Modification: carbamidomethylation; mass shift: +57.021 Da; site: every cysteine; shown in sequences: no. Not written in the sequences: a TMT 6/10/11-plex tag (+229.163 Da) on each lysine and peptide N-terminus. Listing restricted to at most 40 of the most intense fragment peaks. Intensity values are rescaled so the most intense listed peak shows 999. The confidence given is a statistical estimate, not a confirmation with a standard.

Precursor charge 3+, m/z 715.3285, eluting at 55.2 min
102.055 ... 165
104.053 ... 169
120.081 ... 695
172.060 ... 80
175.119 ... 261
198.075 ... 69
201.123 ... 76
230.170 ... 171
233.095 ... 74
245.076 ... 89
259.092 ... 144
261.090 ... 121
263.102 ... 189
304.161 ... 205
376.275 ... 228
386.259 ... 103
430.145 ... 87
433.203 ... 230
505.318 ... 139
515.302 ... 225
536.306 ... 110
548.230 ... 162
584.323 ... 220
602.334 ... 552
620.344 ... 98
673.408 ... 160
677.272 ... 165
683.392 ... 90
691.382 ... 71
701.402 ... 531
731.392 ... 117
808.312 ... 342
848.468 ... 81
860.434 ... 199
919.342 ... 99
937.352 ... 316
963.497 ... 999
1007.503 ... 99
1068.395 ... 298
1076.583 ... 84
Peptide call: GVESVFDIMEMEDEER (firm, 99%)
PTMs: only the fixed ones | Elemental formula: C87[13C]4H143N20[15N]O34S2 | Theoretical neutral mass: 2142.9652 Da | Precursor error: -0.7 ppm | Share of listed intensity explained: 83% | Backbone bonds with an ion: 14 of 15 | Protein's organism: Homo sapiens
Interpreted peaks:
102.055 ... 165 imm E
104.053 ... 169 imm M
120.081 ... 695 imm F
172.060 ... 80 unassigned
175.119 ... 261 y1
198.075 ... 69 unassigned
201.123 ... 76 unassigned
230.170 ... 171 whole tag
233.095 ... 74 ME-CO internal
245.076 ... 89 ED internal
259.092 ... 144 EE internal
261.090 ... 121 ME internal
263.102 ... 189 FD internal
304.161 ... 205 y2
376.275 ... 228 unassigned
386.259 ... 103 b2
430.145 ... 87 unassigned
433.203 ... 230 y3
505.318 ... 139 unassigned
515.302 ... 225 b3
536.306 ... 110 unassigned
548.230 ... 162 y4
584.323 ... 220 b4-H2O
602.334 ... 552 b4
620.344 ... 98 unassigned
673.408 ... 160 a5
677.272 ... 165 y5
683.392 ... 90 b5-H2O
691.382 ... 71 unassigned
701.402 ... 531 b5
731.392 ... 117 unassigned
808.312 ... 342 y6
848.468 ... 81 b6
860.434 ... 199 unassigned
919.342 ... 99 y7-H2O
937.352 ... 316 y7
963.497 ... 999 b7
1007.503 ... 99 unassigned
1068.395 ... 298 y8
1076.583 ... 84 b8

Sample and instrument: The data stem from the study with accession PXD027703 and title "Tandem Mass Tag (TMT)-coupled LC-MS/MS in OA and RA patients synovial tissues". Organism(s): Homo sapiens. The sample: run type: fraction series; material: synovial tissue; mixed groups: rheumatoid arthritis pools and osteoarthritis pools; extract: high pH reversed-phase peptide fraction. Proteins were subjected to digestion with trypsin. The instrument was Q Exactive, and the fragmentation method was HCD.